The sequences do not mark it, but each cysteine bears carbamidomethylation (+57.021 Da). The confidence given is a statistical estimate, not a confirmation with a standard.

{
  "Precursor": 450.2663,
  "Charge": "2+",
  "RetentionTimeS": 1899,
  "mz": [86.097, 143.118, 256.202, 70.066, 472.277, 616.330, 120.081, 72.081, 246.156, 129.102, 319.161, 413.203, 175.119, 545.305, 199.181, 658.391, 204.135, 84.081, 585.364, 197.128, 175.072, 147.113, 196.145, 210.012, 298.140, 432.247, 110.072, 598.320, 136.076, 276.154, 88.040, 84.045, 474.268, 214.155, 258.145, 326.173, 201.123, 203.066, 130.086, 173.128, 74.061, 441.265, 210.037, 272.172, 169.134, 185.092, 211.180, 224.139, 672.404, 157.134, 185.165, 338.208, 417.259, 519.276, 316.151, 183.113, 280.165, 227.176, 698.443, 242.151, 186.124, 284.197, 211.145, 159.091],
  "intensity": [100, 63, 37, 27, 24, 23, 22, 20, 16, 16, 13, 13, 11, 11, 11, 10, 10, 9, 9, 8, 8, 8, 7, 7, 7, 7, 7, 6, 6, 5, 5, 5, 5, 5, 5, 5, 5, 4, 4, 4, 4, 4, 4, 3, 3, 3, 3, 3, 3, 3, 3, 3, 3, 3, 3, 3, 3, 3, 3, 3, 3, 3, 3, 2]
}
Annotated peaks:
84.045,imm(Q-NH3)
86.097,imm(L/I)
88.040,imm(D)
175.119,y1
214.155,a2
224.139,b2-H2O
242.151,b2
246.156,y2
338.208,b3-NH3
441.265,p-H2O++
474.268,y4
545.305,y5
658.391,y6
Possible identities:
- QLLALDAR (80%)
- NSLLPVEK (15%)
More than one sequence is compatible with the scan.
Observed mass: 898.518 Da

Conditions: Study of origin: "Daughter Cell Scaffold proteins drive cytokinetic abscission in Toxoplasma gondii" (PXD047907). Species: Toxoplasma gondii GT1. Conditions of this sample: material: tachyzoites. Proteins were cut into peptides with trypsin. Recorded on Q Exactive.